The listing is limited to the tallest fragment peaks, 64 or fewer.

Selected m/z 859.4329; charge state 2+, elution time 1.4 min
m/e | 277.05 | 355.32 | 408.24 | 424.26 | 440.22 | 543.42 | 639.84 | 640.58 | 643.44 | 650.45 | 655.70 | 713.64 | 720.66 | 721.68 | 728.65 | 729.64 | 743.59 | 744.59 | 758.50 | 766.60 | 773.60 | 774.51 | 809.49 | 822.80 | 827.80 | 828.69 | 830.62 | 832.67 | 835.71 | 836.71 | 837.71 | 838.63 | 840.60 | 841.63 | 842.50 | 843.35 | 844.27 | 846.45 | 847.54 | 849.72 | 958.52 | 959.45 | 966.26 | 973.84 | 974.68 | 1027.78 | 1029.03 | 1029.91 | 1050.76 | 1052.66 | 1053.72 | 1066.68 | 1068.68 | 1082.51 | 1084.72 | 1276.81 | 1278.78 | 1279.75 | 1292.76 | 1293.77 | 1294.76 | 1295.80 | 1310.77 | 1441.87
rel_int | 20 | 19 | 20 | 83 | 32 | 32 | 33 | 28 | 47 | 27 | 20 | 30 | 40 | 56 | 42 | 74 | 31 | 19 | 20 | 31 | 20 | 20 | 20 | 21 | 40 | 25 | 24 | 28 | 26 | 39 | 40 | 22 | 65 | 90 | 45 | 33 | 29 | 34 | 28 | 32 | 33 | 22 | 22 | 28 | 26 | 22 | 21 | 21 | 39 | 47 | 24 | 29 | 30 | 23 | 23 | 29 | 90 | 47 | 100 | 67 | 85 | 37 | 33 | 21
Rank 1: unassigned

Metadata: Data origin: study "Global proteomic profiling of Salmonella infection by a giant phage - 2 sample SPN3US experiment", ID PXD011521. The protease here was trypsin. Instrument | LTQ Orbitrap Velos. The fragment scans are low resolution (about ±0.5 m/z).